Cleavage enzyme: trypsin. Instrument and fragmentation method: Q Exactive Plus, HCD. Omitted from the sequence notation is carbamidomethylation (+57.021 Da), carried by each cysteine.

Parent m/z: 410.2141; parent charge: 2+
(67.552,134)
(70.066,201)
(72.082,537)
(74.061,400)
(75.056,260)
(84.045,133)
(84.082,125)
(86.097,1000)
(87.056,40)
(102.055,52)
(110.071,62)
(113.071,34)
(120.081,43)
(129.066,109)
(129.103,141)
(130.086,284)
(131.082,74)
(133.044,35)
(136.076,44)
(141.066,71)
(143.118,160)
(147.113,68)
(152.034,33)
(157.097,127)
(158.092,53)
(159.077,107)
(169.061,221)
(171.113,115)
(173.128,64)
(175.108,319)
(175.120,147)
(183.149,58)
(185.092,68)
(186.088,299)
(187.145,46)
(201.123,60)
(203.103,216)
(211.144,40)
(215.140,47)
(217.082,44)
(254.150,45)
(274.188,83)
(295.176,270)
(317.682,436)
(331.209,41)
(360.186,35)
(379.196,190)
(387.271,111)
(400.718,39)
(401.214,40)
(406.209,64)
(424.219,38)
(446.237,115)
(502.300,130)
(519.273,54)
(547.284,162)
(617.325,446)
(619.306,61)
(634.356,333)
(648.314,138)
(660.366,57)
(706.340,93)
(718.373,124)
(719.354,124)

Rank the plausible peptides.
TTDDIVR
Est. probability: 99%

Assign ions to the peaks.
y1 175.120, y2 274.188, y3 387.271, y4 502.300, y5 617.325, y6 718.373, b2 203.103, y1-17 158.092, b2-18 185.092, a1 74.061, a2 175.108, immonium V 72.082, immonium L/I 86.097

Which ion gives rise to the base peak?
Peak m/z 86.097 -> immonium L/I: the immonium ion of leucine or isoleucine.